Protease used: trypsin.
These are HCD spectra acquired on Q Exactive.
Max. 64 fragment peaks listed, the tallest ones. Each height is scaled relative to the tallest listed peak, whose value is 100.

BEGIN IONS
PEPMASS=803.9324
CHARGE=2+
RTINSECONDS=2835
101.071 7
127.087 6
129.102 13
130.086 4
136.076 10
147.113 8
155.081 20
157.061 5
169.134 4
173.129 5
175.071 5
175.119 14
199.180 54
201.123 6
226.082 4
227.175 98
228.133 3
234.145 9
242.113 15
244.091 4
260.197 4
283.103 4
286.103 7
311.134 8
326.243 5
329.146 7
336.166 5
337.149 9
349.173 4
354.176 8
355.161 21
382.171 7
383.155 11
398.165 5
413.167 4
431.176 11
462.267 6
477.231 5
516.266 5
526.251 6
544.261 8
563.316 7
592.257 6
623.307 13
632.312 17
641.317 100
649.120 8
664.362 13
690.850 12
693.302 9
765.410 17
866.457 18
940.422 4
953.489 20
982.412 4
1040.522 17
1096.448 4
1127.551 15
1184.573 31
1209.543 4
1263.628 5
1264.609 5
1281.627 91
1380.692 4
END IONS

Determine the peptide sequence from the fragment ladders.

The precursor, m/z 803.9324 with charge state 2+, has neutral mass 1605.850 Da.

We read the y series from the C-terminus, starting from water plus a proton (19.018):
y1 175.119: +156.101 = R
y? 462.267: +287.148 = a gap that could be M + R
y? 563.316: +101.049 = T
y? 664.362: +101.046 = T
y? 765.410: +101.048 = T
y? 866.457: +101.047 = T
y? 953.489: +87.032 = S
y? 1040.522: +87.033 = S
y? 1127.551: +87.029 = S
y? 1184.573: +57.022 = G
y? 1281.627: +97.054 = P
y? 1380.692: +99.065 = V
From: last y ion; to: whole peptide (MH+); difference: 226.17 = a mass that would fit L/I + L/I

We read the b series from the N-terminus, starting from a proton (1.007):
b2 227.175: +226.168 = a mass that would fit L/I + L/I
b3 326.243: +99.068 = V

Combined: <gap 226.168>VPGSSSTTTT<gap 287.148>R. These steps give only the mass of each gap.

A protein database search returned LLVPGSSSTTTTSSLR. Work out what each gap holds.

Gap 226.168 -> LL (226.168)
Gap 287.148 -> SSL (287.148)
Whole peptide: calculated 1605.857 Da, measured 1605.850.

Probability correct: 99%
Fragment assignments: y13^2+ 641.317 | b2 227.175 | y13 1281.627 | a2 199.180 | y12 1184.573 | int. PG 155.081 | y9 953.489 | y8 866.457 | y10 1040.522 | y13-H2O^2+ 632.312 | y7 765.410 | y11 1127.551 | int. PGS 242.113 | y1 175.119 | y6 664.362 | y14^2+ 690.850 | int. PGSS 329.146 | y5 563.316 | int. SL 201.123 | y4 462.267 | int. PG-CO 127.087 | int. SS 175.071 | int. SS-H2O 157.061 | int. SL-CO 173.129 | y13-NH3 1264.609 | b3 326.243 | y14 1380.692